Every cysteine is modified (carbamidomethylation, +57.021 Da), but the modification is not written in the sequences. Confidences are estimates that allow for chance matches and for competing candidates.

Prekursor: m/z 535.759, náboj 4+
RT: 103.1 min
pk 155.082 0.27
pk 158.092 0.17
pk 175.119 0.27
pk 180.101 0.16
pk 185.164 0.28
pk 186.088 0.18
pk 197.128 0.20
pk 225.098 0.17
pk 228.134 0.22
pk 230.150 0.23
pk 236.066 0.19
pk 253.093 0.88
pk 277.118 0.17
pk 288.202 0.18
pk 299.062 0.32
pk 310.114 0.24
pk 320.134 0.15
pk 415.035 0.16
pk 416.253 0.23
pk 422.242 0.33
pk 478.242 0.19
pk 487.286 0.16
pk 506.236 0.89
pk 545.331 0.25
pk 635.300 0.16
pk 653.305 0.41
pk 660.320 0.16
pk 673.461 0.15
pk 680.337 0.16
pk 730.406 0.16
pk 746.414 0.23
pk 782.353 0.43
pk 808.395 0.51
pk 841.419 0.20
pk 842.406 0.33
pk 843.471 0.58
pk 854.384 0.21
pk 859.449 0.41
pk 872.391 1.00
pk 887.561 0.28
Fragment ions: a2 (225.098), b2 (253.093), b3 (310.114), internal STKV (416.253), a5 (478.242), b5 (506.236), b6-H2O (635.300), b6 (653.305), y5 (660.320), b7 (782.353), y7-CH4SO (808.395), y7-H2O (854.384), y7 (872.391)
First choice: DHGPVFEASTKVPDHTM[Oxidation]QK
ID confidence: 90%
Chemical formula: C92H142N26O31S
Explained intensity: 46%
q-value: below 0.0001
Protein match: Cellular retinaldehyde-binding protein b (rlbp1b, Q6P027)
Protein positions: 29-47
Protein's organism: Danio rerio

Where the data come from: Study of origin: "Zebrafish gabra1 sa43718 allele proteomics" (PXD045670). Origin (species): Danio rerio. Conditions of this sample: material: whole brain homogenate. The enzyme used for digestion was trypsin. Instrument: Q Exactive.